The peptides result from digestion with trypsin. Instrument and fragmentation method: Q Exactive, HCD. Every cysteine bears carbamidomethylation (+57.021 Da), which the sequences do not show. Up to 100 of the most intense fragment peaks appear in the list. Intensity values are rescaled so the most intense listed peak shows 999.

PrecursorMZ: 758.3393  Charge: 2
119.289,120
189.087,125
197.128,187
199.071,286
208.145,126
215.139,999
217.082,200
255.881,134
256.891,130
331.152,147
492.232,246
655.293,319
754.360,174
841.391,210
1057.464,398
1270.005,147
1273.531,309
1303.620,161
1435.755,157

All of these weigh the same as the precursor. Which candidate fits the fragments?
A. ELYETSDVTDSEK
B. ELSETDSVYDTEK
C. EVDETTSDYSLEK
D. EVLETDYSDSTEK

B: ELSETDSVYDTEK.

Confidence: 99%
Matched peaks:
189.087,SE-CO internal
199.071,SE-H2O internal
215.139,a2
217.082,SE internal
492.232,y4
655.293,y5
754.360,y6
841.391,y7
1057.464,y9
1273.531,y11